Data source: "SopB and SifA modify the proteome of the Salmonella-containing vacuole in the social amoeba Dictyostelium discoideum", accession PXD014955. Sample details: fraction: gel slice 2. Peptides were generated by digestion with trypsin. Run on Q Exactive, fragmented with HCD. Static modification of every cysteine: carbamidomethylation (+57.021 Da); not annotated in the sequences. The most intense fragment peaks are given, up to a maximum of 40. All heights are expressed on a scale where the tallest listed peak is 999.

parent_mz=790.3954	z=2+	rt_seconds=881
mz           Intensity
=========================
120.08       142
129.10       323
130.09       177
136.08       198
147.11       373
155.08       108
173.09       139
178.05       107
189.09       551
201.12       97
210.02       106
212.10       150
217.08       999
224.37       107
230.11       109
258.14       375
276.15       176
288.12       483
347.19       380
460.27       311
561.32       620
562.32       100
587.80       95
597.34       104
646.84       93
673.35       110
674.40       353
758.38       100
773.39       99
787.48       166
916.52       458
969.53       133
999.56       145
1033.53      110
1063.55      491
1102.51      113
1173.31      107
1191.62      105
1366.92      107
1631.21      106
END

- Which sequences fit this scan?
  SEATQM[+15.9949]ELLTLAQ[+0.9840]K
Confidence: confident, 99%

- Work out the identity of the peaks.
  129.10 -> y1-H2O | 130.09 -> y1-NH3 | 147.11 -> y1 | 155.08 -> int. AT-H2O | 173.09 -> int. AT | 189.09 -> a2 | 212.10 -> int. TQ-H2O | 217.08 -> b2 | 230.11 -> int. TQ | 258.14 -> y2-H2O | 276.15 -> y2 | 288.12 -> b3 | 347.19 -> y3 | 460.27 -> y4 | 561.32 -> y5 | 587.80 -> y10-NH3++ | 646.84 -> y11++ | 673.35 -> y12-H2O++ | 674.40 -> y6 | 787.48 -> y7 | 916.52 -> y8 | 1063.55 -> y9 | 1102.51 -> b10-H2O | 1191.62 -> y10

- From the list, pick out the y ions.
  y1, y2, y3, y4, y5, y6, y7, y8, y9, y10 and y11.

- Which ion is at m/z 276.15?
  The ion observed at m/z 276.15 is y2. It represents the last 2 residues (QK), charge 1+.

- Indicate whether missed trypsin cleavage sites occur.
  The peptide contains none.

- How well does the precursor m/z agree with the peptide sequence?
  Theoretical m/z 790.3978; mass error -3.1 ppm.